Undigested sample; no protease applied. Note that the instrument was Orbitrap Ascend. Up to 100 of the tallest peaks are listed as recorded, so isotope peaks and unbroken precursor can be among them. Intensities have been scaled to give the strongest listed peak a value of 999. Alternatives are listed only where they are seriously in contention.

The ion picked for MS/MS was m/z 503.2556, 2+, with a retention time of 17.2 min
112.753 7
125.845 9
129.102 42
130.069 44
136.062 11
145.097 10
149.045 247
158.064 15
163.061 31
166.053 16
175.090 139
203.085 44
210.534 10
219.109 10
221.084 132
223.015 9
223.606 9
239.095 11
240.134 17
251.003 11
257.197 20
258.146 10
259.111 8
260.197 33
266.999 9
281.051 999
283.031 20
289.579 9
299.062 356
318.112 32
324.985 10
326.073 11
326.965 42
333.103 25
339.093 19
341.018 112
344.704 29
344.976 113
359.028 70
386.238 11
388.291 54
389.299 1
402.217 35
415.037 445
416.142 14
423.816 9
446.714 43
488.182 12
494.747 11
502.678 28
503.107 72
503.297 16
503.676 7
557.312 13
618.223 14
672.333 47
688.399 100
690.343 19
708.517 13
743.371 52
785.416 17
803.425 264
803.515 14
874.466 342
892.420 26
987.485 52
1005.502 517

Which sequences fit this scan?
MADGNEKKL (prob. 0.99)

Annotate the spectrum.
1005.50 = parent, 874.47 = y8, 803.43 = y7, 175.09 = a2, 688.40 = y6, 388.29 = y3, 203.09 = b2, 402.22 = y7++, 260.20 = y2, 318.11 = b3, 344.70 = y6++, 785.42 = y7-H2O, 618.22 = b6, 416.14 = int. DGNE, 494.75 = parent-NH3++, 386.24 = int. EKK

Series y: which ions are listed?
y2, y3, y6, y7 and y8.